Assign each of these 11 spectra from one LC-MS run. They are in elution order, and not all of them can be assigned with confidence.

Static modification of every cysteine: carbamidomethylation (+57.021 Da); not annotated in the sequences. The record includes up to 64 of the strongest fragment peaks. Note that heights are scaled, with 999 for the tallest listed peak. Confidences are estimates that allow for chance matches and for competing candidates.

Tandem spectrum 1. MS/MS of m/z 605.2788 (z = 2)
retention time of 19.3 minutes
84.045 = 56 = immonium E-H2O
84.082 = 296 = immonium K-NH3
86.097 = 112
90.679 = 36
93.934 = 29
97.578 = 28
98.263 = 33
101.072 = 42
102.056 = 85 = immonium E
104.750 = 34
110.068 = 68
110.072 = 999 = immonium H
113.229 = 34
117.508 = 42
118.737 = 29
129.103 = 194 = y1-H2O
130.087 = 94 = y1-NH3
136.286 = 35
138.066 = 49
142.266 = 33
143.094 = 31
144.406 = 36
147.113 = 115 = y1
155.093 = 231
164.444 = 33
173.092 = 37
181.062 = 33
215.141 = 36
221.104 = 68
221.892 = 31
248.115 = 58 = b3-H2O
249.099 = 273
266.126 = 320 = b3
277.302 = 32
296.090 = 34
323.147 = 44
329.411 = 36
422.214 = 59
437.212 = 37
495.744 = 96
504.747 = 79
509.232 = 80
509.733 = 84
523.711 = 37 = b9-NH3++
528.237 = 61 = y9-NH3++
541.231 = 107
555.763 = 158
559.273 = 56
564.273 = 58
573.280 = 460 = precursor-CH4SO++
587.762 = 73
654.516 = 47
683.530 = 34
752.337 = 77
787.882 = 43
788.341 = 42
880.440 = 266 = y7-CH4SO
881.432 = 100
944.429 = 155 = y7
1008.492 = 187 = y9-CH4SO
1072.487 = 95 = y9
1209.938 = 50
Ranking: {"HAGM(ox)M(ox)ERAFK": "very low, 30%", "other": "medium, 70%"}

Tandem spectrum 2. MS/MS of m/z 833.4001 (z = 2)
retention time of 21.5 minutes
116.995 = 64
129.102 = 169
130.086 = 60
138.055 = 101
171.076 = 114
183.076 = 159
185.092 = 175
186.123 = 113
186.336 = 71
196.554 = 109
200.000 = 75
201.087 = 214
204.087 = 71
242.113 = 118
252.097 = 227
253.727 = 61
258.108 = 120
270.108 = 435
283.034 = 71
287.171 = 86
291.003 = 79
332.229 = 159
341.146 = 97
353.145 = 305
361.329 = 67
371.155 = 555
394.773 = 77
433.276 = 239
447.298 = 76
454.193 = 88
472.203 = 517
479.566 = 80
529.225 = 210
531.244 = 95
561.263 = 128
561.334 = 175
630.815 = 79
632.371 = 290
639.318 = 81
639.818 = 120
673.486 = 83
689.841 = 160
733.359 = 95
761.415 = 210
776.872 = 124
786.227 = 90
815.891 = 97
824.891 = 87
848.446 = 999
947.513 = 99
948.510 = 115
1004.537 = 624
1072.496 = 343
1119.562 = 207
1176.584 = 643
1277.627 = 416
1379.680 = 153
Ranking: unidentified

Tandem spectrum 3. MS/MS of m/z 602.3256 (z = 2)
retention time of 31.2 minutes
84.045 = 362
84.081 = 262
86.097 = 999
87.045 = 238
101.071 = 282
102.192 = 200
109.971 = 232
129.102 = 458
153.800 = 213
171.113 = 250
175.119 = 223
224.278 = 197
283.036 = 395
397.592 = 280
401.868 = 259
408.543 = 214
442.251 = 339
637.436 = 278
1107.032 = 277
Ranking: unknown

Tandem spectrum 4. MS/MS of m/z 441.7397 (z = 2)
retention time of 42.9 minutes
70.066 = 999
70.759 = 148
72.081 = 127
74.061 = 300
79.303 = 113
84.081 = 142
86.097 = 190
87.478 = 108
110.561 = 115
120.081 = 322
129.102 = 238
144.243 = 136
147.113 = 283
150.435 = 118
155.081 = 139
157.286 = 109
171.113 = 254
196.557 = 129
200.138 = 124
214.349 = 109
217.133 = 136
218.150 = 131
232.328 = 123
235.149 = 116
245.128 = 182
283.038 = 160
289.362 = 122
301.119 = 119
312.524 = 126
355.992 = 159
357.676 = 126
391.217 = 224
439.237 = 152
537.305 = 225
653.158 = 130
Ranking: unidentified

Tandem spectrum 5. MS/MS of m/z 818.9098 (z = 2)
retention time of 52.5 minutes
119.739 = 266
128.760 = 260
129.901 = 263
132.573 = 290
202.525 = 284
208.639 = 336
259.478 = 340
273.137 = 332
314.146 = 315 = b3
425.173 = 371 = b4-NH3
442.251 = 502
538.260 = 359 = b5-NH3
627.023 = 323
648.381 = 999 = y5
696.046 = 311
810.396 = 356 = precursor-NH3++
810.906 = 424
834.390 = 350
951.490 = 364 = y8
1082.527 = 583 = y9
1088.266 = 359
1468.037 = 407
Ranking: {"QANQLMSTDPTRFK": "fairly high, 90%"}

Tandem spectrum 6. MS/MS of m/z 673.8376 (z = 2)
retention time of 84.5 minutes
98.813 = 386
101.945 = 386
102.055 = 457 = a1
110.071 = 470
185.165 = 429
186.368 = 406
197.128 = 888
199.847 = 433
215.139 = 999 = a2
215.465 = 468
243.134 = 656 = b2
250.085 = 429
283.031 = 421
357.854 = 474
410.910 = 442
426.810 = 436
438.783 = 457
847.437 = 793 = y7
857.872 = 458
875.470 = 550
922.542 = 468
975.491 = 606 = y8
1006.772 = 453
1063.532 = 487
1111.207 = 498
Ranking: {"ELEQEISELEK": "medium, 65%", "other": "very low, 35%"}

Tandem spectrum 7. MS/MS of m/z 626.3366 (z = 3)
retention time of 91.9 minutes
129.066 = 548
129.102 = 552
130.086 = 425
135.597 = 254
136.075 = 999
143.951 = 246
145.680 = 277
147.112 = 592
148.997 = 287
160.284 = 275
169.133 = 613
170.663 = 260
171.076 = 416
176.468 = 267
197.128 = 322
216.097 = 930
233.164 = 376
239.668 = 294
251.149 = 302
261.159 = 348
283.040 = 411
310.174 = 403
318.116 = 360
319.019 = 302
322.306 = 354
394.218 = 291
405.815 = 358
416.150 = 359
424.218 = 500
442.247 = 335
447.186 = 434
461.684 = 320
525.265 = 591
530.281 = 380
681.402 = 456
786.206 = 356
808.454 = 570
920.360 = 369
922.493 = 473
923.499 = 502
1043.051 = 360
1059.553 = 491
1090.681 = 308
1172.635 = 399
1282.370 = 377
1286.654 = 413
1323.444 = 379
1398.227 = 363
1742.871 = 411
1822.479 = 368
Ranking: no peptide assigned

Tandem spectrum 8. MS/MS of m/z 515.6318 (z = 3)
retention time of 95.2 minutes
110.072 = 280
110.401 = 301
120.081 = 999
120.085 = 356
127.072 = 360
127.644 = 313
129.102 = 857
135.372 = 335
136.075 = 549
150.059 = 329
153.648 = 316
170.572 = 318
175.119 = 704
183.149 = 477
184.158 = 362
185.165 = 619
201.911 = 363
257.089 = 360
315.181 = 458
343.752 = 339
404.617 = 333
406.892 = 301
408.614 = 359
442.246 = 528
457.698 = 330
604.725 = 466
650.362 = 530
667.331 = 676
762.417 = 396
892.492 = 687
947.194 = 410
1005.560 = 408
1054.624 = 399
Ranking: unknown

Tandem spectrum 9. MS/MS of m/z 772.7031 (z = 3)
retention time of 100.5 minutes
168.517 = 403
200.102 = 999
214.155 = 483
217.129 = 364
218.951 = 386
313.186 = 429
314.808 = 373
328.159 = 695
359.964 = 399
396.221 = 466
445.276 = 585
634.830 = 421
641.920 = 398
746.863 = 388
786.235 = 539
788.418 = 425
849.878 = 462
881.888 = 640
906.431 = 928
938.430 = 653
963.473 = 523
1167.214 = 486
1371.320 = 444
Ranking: none found

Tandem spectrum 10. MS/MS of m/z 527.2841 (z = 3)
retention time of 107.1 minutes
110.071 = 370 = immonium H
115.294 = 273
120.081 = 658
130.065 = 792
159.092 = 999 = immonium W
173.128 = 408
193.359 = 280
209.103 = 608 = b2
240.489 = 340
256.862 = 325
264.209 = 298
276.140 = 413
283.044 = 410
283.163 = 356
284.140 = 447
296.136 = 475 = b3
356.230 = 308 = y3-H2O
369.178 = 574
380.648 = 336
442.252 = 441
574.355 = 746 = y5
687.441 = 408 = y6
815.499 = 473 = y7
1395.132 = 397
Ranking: {"AHSWPWQISLQVK": "fairly high, 90%"}

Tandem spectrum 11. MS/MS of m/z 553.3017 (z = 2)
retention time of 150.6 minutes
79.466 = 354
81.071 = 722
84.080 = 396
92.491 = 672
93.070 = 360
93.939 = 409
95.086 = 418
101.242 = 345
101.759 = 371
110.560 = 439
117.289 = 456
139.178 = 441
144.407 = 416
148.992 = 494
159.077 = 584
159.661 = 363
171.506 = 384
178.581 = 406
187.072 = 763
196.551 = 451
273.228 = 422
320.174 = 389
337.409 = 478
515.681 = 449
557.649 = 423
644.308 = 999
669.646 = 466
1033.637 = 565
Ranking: unknown

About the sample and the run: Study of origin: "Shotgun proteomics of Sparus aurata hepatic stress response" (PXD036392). Sample organism: Sparus aurata. Label-free shotgun proteomics of gilthead seabream liver to characterise the hepatic stress response. Three separate trials (overcrowding, repeated net handling with air exposure, and hypoxia) each compared a control group with a challenged group in triplicate tanks, with two fish sampled per tank. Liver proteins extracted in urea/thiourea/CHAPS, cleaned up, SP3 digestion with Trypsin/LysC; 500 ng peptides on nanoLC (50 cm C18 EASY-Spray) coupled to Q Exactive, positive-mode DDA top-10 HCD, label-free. Recorded for this sample: material: liver; trial: overcrowding; time: 54 days. Enzymatic digestion was performed using trypsin. Source instrument: Q Exactive.